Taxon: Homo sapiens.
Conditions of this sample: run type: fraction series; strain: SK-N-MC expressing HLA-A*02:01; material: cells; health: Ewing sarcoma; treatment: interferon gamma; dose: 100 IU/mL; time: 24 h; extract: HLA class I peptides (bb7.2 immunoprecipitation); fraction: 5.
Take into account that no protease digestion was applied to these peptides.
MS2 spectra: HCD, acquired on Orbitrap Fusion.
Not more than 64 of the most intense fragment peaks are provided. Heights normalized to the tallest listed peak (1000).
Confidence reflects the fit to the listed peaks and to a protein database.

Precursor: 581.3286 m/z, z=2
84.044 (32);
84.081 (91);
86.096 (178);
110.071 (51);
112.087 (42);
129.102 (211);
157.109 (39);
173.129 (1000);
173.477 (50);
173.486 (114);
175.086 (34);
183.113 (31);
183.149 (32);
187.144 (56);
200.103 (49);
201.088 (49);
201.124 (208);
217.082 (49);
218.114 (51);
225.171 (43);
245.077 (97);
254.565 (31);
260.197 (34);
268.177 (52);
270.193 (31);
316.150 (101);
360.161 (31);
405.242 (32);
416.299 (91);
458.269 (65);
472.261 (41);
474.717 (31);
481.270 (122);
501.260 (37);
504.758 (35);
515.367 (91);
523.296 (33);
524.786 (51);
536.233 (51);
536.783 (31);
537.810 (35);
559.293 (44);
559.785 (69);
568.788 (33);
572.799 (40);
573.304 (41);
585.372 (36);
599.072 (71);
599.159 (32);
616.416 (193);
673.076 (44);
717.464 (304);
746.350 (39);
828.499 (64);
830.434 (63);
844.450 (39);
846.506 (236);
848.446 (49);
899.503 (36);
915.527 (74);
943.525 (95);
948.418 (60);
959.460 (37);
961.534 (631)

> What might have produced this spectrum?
{"SLDETTVRKL": "secure"}

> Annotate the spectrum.
a2 (173.129) | y8 (961.534) | y6 (717.464) | y7 (846.506) | b2 (201.124) | y5 (616.416) | L/I immonium (86.096) | y8++ (481.270) | b3 (316.150) | internal DE (245.077) | y8-H2O (943.525) | K-NH3 immonium (84.081) | y3 (416.299) | y4 (515.367) | y7-H2O (828.499) | internal DE-CO (217.082) | R-NH3 immonium (112.087) | y8-H2O++ (472.261) | y9++ (537.810) | y2 (260.197) | E-H2O immonium (84.044) | b2-H2O (183.113)

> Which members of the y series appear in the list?
y2, y3, y4, y5, y6, y7, y8 and y9.

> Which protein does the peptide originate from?
Protein ENL (MLLT1, Q03111), residues 541 to 550.